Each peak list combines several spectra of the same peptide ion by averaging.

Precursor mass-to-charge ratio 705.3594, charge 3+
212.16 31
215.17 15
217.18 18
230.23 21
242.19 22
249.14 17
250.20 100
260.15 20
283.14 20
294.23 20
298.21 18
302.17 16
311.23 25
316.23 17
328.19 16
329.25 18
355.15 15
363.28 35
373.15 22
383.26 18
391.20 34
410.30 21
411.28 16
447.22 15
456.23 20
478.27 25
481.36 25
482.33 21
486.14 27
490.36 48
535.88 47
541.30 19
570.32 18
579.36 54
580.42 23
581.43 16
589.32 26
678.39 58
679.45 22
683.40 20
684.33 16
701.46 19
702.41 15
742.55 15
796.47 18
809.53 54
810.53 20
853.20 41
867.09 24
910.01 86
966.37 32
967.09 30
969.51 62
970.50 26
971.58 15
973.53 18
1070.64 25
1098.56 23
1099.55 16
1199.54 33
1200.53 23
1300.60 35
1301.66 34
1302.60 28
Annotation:
363.28 y(3) +L(+6)PK
478.27 y(4) +D
579.36 y(5) +T
678.39 y(6) +V
809.53 y(7) +M
969.51 y(8) +C(cam)
1098.56 y(9) +E
1199.54 y(10) +T
1300.60 y(11) +T
230.23 b(3) +AAS
329.25 b(4) +V
570.32 b(7) +AGL
701.46 b(8) +M
212.16 b(3)-H2O
311.23 b(4)-H2O
683.40 b(8)-H2O
796.47 b(9)-H2O
580.42 y(5) iso1
679.45 y(6) iso1
810.53 y(7) iso1
970.50 y(8) iso1
1099.55 y(9) iso1
1200.53 y(10) iso1
1301.66 y(11) iso1
Likeliest peptide: AASVAGLMITTEC(cam)MVTDL(+6)PK
Certainty: near certain
Not ruled out: n/a
Modified residues: carbamidomethylation on C13 and a heavy SILAC label on L18 | Molecular formula: C83[13C]6H154N22O30S3 | Calculated mass: 2113.0565 Da | Protein match: Chaperonin GroEL (groEL, P0A6F5) | Residues: 507-526 | Organism: Escherichia coli

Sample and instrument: The biological source of the sample is Escherichia coli. Acquired with HCD fragmentation. MS2 resolution: low (0.5 m/z tolerance).